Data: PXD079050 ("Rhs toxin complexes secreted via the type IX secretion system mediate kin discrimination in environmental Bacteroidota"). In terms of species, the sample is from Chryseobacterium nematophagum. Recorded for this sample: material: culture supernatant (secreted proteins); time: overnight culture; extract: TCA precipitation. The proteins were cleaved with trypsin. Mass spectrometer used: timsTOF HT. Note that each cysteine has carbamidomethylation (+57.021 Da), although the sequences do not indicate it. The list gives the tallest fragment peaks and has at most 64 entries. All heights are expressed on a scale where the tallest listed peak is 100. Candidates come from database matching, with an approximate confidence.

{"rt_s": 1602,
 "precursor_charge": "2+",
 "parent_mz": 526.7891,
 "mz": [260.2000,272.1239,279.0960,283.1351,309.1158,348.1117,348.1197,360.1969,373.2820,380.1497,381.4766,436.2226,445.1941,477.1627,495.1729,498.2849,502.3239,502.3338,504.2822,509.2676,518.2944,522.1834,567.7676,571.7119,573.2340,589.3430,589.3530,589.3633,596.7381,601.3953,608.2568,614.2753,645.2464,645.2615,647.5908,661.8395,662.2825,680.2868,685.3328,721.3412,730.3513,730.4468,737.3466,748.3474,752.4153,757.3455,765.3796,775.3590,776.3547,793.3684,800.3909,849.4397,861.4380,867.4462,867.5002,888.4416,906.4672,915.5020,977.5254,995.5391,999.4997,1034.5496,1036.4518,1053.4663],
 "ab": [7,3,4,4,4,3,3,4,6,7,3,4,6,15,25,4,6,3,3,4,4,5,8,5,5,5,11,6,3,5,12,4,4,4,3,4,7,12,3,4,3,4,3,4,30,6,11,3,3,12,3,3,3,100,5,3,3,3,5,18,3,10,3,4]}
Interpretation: GKDYSEILK (firm, 99%)
Mods: none
Calculated monoisotopic mass: 1051.5550 Da
Backbone bonds with an ion: 8 of 8
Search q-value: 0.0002
Order taken from the database: none
Identified fragments: 260.2000 (y2), 279.0960 (internal DY), 283.1351 (b3-H2O), 373.2820 (y3), 495.1729 (internal DYSE), 502.3239 (y4), 589.3530 (y5), 662.2825 (b6-H2O), 680.2868 (b6), 752.4153 (y6), 765.3796 (a7), 775.3590 (b7-H2O), 776.3547 (b7-NH3), 793.3684 (b7), 849.4397 (y7-H2O), 867.4462 (y7), 888.4416 (b8-H2O), 906.4672 (b8), 977.5254 (y8-H2O), 995.5391 (y8)